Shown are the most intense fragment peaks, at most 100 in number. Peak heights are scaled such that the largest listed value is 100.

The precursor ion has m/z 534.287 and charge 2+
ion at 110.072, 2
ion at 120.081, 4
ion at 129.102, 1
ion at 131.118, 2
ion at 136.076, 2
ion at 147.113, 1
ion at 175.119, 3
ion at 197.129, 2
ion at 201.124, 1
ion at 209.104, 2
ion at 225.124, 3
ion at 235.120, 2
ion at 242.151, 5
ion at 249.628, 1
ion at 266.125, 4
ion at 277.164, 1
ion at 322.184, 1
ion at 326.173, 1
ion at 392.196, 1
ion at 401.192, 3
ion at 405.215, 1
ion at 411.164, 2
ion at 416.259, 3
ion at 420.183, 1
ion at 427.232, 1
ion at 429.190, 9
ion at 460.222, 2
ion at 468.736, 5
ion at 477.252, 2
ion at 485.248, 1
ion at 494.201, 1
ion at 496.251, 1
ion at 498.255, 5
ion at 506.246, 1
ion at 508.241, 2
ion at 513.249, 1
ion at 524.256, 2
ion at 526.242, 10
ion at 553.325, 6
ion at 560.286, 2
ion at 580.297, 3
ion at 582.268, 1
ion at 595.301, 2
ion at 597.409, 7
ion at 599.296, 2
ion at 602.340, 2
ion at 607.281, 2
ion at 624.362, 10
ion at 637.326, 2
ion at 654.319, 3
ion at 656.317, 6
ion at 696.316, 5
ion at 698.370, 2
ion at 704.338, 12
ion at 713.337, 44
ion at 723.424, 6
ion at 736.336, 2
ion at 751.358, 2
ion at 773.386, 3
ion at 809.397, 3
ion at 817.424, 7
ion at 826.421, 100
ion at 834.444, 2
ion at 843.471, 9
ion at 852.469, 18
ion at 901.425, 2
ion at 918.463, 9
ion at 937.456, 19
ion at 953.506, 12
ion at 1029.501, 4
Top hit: LQLGGNYFR
Confidence: 0.99
Elemental formula: C49H74N14O13 | Matched intensity: 49% | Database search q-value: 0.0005 | Source protein: Inhibitor-1 of protein phosphatase type 2A (BN1205_019260, B6KDA4) | Residues the ladder does not order: L1-Q2, Y7-F8
Fragment matches:
120.08  Imm-F
136.08  Imm-Y
175.12  y1
225.12  b2-NH3
242.15  b2
485.25  y3
582.27  y4-NH3
599.30  y4
656.32  y5
696.32  y6-NH3
713.34  y6
809.40  y7-NH3
826.42  y7
937.46  y8-NH3
Likely interfering peptide: AHGYPPQNAFQTLGSHEFK [z=4] - y1 147.11, b2 209.10, b3 266.13, b4 429.19, b5 526.24, y4 560.29, y6 704.34, b7 751.36, y7 817.42, y8 918.46

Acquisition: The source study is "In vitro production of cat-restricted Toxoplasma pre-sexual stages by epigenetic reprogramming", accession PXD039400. Species listed for the study: Homo sapiens and Toxoplasma gondii RH. Protease: trypsin. Instrument | Q Exactive HF.